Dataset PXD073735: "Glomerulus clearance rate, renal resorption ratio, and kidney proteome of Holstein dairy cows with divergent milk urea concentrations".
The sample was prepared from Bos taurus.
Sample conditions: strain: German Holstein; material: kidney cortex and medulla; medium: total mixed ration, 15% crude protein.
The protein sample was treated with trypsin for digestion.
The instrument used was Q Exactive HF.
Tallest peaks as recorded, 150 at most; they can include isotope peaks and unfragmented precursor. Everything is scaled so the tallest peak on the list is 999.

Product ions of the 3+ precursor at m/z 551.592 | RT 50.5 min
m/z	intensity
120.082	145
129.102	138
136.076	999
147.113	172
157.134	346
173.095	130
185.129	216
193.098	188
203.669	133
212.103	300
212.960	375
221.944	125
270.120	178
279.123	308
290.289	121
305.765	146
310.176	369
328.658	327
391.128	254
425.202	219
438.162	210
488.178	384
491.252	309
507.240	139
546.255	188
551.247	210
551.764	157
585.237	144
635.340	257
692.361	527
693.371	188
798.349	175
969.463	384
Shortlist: {"QDM(+15.99)PPVGGYGPIDYK": "near certain, 99%"}
Calculated monoisotopic mass: 1651.7552 Da
Bonds covered: 10 of 14
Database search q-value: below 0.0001
Measured neutral mass: 1651.754 Da
Identified fragments: 129.102: y1-H2O | 136.076: immonium Y | 147.113: y1 | 310.176: y2 | 391.128: b3 | 425.202: y3 | 488.178: b4 | 585.237: b5 | 635.340: y5 | 692.361: y6 | 798.349: b8 | 969.463: y9